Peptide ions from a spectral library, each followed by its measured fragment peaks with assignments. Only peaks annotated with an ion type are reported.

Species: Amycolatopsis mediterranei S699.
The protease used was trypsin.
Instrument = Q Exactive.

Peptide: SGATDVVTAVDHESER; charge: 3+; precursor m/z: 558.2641
* 117.066 [0.27] = a2
* 145.061 [1.00] = b2
* 145.097 [0.16] = internal-AT-28
* 155.081 [0.04] = internal-AT-18
* 171.149 [0.12] = internal-VV-28
* 173.092 [0.21] = internal-AT
* 173.128 [0.37] = internal-VT-28
* 175.119 [0.37] = y1
* 183.113 [0.07] = internal-VT-18
* 187.107 [0.25] = internal-DV-28
* 199.144 [0.08] = internal-VV
* 201.123 [0.20] = internal-VT
* 215.103 [0.22] = internal-DV
* 216.098 [0.39] = b3
* 217.081 [0.25] = internal-TD
* 270.107 [0.09] = internal-ATD-18
* 288.119 [0.09] = internal-ATD
* 298.139 [0.07] = internal-TDV-18
* 299.133 [0.12] = b4-18
* 314.172 [0.09] = internal-DVV
* 316.150 [0.30] = internal-TDV
* 317.147 [0.10] = b4
* 329.150 [0.11] = y5^2
* 386.665 [0.08] = y6^2
* 391.194 [0.21] = y3
* 414.161 [0.08] = b5-18
* 436.198 [0.13] = y7^2
* 471.717 [0.25] = y8^2
* 513.234 [0.08] = b6-18
* 520.235 [0.17] = y4
* 522.240 [0.58] = y9^2
* 571.776 [0.52] = y10^2
* 621.312 [0.23] = y11^2
* 657.294 [0.55] = y5
* 678.820 [0.19] = y12^2
* 729.338 [0.11] = y13^2
* 772.320 [0.50] = y6
* 871.387 [0.38] = y7
* 942.426 [0.46] = y8
* 1025.474 [0.06] = y9-18
* 1043.475 [0.78] = y9
* 1142.549 [0.27] = y10
Probability correct: 99%